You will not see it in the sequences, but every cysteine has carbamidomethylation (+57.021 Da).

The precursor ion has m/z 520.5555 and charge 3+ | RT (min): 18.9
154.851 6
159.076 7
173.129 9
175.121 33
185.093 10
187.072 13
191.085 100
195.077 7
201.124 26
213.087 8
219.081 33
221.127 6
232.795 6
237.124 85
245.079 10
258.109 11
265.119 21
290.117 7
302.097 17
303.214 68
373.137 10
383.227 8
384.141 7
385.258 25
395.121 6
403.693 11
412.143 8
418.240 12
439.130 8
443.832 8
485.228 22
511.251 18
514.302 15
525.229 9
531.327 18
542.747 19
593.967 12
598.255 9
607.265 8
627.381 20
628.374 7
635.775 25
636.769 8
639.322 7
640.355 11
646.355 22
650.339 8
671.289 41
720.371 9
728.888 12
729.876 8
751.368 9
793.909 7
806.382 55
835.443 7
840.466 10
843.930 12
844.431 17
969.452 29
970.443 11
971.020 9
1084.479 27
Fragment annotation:
  159.076 int. GE-CO
  175.121 y1
  187.072 int. GE
  191.085 a2
  219.081 b2
  245.079 int. ED
  258.109 int. AGE
  290.117 b3
  302.097 int. GED
  303.214 y2
  373.137 int. AGED
  403.693 y6^2
  418.240 y3
  439.130 int. DYC
  485.228 y7^2
  514.302 y4-NH3
  531.327 y4
  542.747 y8^2
  598.255 y9-H2O^2
  607.265 y9^2
  635.775 y10^2
  646.355 y5
  671.289 y11^2
  806.382 y6
  969.452 y7
  1084.479 y8
Peptide: SMAGEDYCDIDKR (confidence 99%)
Theoretical neutral mass: 1558.6392 Da; Error: +3.5 ppm; Bonds covered: 11 of 12; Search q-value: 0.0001; Precursor neutral mass: 1558.645 Da

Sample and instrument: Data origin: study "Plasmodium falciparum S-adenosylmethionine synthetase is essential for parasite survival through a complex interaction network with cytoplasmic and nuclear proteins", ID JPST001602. Biotin labelling (50 µM); streptavidin bead enrichment; SP3 tryptic digestion; nanoLC on HSS-T3 C18 with a 40-min gradient; Orbitrap Exploris 480 positive-mode DDA Top10; label-free quantification in MaxQuant; three technical replicates. Sample details: organism: Plasmodium falciparum; strain: NF54; extract: streptavidin pull-down of biotinylated proteins; method: nanoLC-MS/MS Orbitrap Exploris 480 DDA positive mode. Proteins were cut into peptides with trypsin. Peptides were fragmented with HCD.